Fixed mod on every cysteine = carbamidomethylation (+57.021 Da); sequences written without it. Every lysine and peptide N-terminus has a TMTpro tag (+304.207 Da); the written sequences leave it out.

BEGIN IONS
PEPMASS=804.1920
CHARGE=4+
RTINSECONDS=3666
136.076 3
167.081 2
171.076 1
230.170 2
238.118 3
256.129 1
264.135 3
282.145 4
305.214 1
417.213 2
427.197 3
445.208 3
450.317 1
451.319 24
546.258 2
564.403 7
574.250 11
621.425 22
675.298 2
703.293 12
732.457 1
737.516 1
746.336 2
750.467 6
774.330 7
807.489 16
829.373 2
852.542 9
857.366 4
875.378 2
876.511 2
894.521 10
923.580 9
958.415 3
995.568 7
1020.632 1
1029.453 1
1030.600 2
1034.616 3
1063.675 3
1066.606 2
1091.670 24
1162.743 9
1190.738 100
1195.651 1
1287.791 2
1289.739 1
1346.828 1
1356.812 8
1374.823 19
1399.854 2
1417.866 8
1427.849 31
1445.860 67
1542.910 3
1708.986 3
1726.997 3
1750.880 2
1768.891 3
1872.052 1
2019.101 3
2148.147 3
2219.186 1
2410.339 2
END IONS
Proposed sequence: KDAPAVPSAPPSYEEATSGEGLK (near certain)
PTMs: only the fixed ones; Precursor error: +0.1 ppm; Cleavages seen: 20 of 22; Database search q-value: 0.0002; Protein: Protein lifeguard 2 (Faim2, O88407); Position in protein: 26-48; Measured neutral mass: 3212.739 Da; Order not fixed by the main ion series: P11-S12, Y13-E14
Peak identities: y1 451.319, y2 564.403, y3 621.425, y4 750.467, y5 807.489, y6 894.521, y7 995.568, y8 1066.606, y9 1195.651, y14 1768.891, b1 737.516, b2 852.542, b3 923.580, b4 1020.632, b5 1091.670, b6 1190.738, b7 1287.791, b8 1374.823, b9 1445.860, b10 1542.910, b12 1726.997, b14 2019.101, b15 2148.147, b16 2219.186, y4-H2O 732.457, y6-H2O 876.511, y14-H2O 1750.880, b8-H2O 1356.812, b9-H2O 1427.849, b12-H2O 1708.986, b13-H2O 1872.052, a5 1063.675, a6 1162.743, a8 1346.828, a9 1417.866, PSA-H2O internal 238.118, PSA internal 256.129, PPS-H2O internal 264.135, PPS internal 282.145, PPSY internal 445.208, PPSYE internal 574.250, PPSYEE internal 703.293, immonium Y 136.076, tag ion 305.214

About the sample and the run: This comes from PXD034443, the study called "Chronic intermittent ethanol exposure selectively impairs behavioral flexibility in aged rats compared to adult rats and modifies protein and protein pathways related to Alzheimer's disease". The sample derives from Rattus norvegicus. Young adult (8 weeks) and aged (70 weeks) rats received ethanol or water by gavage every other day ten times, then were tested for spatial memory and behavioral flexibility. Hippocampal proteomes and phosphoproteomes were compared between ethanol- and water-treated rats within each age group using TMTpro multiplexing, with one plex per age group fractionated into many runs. Sample conditions: material: hippocampus; time: young adult (8 weeks old at start); tmt mix: ethanol gavage and water gavage rats; fraction: 24. Protease used: trypsin. The mass spectrometer used for acquisition was Q Exactive HF.